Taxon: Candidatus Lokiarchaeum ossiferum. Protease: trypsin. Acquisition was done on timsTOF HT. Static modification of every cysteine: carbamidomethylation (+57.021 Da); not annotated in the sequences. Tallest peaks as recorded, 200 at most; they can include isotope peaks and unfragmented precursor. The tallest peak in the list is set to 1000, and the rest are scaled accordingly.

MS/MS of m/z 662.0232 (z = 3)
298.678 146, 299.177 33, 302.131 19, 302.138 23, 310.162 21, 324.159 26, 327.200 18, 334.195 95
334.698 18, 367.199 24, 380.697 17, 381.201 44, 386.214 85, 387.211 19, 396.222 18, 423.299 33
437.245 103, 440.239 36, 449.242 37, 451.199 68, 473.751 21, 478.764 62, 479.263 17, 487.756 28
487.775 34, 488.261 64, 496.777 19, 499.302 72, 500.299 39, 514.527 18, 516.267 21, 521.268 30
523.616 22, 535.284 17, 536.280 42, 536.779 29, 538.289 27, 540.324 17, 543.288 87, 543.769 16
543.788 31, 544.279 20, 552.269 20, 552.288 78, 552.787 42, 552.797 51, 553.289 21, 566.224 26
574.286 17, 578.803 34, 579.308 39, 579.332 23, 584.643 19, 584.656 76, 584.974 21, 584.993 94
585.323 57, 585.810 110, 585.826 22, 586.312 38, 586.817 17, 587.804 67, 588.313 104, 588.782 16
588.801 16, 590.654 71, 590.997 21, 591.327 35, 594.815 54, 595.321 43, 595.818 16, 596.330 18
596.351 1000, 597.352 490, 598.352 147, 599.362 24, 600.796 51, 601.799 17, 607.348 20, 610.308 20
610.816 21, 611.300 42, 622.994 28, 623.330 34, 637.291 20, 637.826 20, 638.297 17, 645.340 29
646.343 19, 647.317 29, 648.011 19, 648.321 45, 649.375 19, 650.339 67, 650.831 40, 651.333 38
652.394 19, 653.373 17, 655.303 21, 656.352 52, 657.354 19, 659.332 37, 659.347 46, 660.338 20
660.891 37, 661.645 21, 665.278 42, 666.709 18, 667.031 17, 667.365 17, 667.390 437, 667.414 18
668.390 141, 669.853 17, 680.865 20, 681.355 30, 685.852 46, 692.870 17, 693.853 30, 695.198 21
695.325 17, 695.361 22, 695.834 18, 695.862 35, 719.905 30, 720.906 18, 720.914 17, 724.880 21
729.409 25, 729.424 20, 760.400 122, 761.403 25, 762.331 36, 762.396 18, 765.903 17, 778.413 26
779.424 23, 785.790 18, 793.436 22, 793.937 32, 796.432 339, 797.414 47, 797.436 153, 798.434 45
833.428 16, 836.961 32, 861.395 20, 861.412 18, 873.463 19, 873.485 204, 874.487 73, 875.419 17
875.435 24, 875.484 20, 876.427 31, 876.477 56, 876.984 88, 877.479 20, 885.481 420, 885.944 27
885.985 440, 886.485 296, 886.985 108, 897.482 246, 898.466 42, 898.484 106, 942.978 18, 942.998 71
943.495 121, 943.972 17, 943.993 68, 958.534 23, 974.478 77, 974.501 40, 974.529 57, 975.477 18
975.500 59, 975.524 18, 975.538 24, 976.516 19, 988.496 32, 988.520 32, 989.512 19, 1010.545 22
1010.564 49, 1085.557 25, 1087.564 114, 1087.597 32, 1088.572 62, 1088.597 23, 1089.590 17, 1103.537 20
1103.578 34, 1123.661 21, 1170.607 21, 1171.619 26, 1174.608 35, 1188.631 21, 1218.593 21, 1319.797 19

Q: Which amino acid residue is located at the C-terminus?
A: R, that is, arginine.

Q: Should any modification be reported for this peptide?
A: The answer is no.

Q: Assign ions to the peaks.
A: 386.214 is y3 +NPR, 499.302 is y4 +L, 596.351 is y5 +P, 298.678 is y5^2, 667.390 is y6 +A, 334.195 is y6^2, 796.432 is y7 +E, 897.482 is y8 +T, 449.242 is y8^2, 1010.564 is y9 +L, 1123.661 is y10 +L, 793.436 is y14^2, 836.961 is y15^2 +S, 885.481 is y16^2 +P, 590.654 is y16^3, 942.998 is y17^2 +D, 665.278 is b6, 762.331 is b7 +P, 861.412 is b8 +V, 974.501 is b9 +L, 487.756 is b9^2, 1087.564 is b10 +L, 1188.631 is b11 +T, 594.815 is b11^2, 659.332 is b12^2 +E, 579.332 is y5-17, 778.413 is y7-18, 440.239 is y8-18^2, 496.777 is y9-18^2, 719.905 is y13-18^2, 876.477 is y16-18^2, 876.984 is y16-17^2, 535.284 is b10-18^2, 1170.607 is b11-18, 585.810 is b11-18^2, 650.339 is b12-18^2, 685.852 is b13-18^2, 637.291 is a6, 656.352 is prec-17^3, 396.222 is internal APLN, 423.299 is internal PVLL, 647.317 is internal PSEHPV, 299.177 is y5^2 isotope, 334.698 is y6^2 isotope, 586.312 is b11-18^2 isotope, 586.817 is b11-18^2 2nd isotope, 595.321 is b11^2 isotope, 595.818 is b11^2 2nd isotope, 597.352 is y5 isotope, 598.352 is y5 2nd isotope, 638.297 is a6 isotope, 668.390 is y6 isotope, 793.937 is y14^2 isotope, 797.436 is y7 isotope, 798.434 is y7 2nd isotope, 877.479 is y16-17^2 isotope, 885.985 is y16^2 isotope, 886.485 is y16^2 2nd isotope, 886.985 is y16^2 3rd isotope, 898.484 is y8 isotope, 943.495 is y17^2 isotope, 943.993 is y17^2 2nd isotope, 1088.572 is b10 isotope, 1171.619 is b11-18 isotope

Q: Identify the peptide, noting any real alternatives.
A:
#1 VDPSEHPVLLTEAPLNPR [99%]